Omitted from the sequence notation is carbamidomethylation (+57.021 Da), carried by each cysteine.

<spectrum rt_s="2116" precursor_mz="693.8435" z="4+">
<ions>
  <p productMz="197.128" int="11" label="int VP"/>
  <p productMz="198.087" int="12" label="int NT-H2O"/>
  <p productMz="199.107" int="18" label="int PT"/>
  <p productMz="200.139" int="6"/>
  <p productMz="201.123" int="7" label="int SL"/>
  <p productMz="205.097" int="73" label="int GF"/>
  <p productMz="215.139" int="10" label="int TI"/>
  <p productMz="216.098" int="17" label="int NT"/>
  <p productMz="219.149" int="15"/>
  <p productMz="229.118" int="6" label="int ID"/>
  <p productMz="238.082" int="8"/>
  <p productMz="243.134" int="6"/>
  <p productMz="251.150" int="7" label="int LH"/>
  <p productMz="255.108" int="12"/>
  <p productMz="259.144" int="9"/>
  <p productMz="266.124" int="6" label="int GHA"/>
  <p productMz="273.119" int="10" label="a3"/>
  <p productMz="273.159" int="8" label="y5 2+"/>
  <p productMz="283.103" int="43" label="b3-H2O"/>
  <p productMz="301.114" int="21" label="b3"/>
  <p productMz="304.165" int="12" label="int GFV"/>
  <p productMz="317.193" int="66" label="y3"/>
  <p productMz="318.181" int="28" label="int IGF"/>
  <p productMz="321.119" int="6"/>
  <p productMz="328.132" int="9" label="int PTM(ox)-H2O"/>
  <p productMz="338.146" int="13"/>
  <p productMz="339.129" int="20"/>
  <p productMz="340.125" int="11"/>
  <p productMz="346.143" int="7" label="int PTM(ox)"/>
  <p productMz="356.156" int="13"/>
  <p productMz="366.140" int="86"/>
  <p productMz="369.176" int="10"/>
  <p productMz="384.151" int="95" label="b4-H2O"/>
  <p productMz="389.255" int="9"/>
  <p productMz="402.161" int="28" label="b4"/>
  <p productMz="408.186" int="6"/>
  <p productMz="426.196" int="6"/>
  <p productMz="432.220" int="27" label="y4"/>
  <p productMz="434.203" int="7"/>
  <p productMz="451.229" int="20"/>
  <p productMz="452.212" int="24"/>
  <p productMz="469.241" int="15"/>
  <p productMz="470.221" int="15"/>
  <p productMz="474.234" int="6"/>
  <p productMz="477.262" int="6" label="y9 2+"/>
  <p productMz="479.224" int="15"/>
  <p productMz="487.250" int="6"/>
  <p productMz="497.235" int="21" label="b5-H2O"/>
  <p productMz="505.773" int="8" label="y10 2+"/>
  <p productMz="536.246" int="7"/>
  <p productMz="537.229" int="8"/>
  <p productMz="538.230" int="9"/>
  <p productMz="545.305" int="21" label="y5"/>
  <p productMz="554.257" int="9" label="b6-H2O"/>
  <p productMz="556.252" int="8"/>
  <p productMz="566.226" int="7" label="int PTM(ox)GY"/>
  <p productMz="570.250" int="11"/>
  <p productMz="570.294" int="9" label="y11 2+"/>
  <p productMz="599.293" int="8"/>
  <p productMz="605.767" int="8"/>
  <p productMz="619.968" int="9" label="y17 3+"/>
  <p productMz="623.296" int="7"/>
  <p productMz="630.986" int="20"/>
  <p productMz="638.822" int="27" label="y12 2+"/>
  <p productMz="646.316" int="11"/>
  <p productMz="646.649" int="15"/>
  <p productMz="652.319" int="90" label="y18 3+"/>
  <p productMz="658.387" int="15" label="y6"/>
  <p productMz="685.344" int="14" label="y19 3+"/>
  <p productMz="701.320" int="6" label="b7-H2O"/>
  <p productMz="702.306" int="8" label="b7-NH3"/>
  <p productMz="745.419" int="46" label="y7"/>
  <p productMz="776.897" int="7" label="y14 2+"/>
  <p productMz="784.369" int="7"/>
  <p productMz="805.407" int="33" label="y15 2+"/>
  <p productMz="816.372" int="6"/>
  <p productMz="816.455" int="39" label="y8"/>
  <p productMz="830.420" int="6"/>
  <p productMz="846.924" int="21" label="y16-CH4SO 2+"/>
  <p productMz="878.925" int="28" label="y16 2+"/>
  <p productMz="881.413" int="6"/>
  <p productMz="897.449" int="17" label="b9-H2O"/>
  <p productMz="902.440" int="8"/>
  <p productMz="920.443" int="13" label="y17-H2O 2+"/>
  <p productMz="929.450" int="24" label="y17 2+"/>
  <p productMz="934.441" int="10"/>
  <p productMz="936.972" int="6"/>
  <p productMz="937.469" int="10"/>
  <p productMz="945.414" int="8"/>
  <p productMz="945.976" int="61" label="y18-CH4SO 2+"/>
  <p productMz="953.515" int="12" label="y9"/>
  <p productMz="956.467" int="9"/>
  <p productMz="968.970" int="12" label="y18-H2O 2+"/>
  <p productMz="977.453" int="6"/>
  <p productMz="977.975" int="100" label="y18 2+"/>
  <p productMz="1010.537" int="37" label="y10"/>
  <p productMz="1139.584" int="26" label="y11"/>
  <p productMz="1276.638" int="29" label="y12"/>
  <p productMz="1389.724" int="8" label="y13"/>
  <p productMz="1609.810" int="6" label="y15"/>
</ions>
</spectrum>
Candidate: EGNTIGFVPTM(ox)GYLHEGHASLIDAAR
Probability: 99%
Alternatives: none
Modifications: oxidation on M11 | Theoretical neutral mass: 2771.3337 Da | Mass error: +4.0 ppm | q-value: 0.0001 | From protein: Pantothenate synthetase (panC, C7GCJ0) | Residues: 20-45 | Protein's organism: Roseburia intestinalis

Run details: The sample under study is from Roseburia intestinalis L1-82. Sample conditions: strain: L1-82; genome: PRJNA30005; medium: YCFA with 0.5% glucose; time: mid-exponential phase. The peptides come from proteins digested with trypsin. Fragmentation by HCD; spectra measured on Q Exactive.